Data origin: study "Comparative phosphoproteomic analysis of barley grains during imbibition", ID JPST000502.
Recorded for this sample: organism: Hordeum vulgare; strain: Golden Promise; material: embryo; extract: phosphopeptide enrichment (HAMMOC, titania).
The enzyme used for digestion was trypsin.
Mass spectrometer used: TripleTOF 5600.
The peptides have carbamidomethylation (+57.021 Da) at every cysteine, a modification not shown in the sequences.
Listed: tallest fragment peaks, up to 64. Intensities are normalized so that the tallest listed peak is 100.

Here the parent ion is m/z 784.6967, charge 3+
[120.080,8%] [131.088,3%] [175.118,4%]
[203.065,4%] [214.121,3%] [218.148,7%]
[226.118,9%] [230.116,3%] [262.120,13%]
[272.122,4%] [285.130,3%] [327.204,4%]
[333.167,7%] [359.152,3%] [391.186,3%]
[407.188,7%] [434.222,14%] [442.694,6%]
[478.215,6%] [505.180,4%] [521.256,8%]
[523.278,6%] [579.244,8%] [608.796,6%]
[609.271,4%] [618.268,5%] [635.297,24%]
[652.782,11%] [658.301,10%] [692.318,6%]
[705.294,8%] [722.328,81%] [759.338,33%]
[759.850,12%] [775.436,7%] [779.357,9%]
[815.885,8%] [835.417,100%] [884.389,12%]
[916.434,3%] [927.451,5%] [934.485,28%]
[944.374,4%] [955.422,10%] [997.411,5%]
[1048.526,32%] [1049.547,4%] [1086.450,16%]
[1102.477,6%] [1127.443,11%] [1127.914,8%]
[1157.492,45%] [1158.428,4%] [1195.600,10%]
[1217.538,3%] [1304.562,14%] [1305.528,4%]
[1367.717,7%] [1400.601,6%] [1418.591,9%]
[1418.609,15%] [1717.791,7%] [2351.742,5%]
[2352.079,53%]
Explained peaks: 218.148 (y2+), 434.222 (y4+), 521.256 (y5+), 635.297 (y6+), 722.328 (y7+), 835.417 (y8+), 934.485 (y9+), 1048.526 (y10+), 1195.600 (y11+), 203.065 (b2+), 944.374 (b8+), 1086.450 (b10+), 1157.492 (b11+), 579.244 (b11++), 1304.562 (b12+), 652.782 (b12++), 1418.591 (b13+), 759.338 (b14++), 815.885 (b15++), 1717.791 (b16+), 916.434 (b17++), 618.268 (y6-NH3+), 705.294 (y7-NH3+), 997.411 (b9-H2O+), 1400.601 (b13-H2O+), 272.122 (a3+), 2352.079 (precursor+), 226.118 (int(PQ)), 230.116 (int(SAA)), 262.120 (int(FN)), 327.204 (int(NVL)), 120.080 (immonium F)
Assignment: SDPQYEHSAAAFNVLSNSTDAK
Certainty: very high
Mods: none
Monoisotopic mass: 2351.0666 Da
Mass error: +0.7 ppm
Intensity explained: 74%
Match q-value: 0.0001
Order taken from the database: S1-D2, P3-S8, T19-D20, A21-K22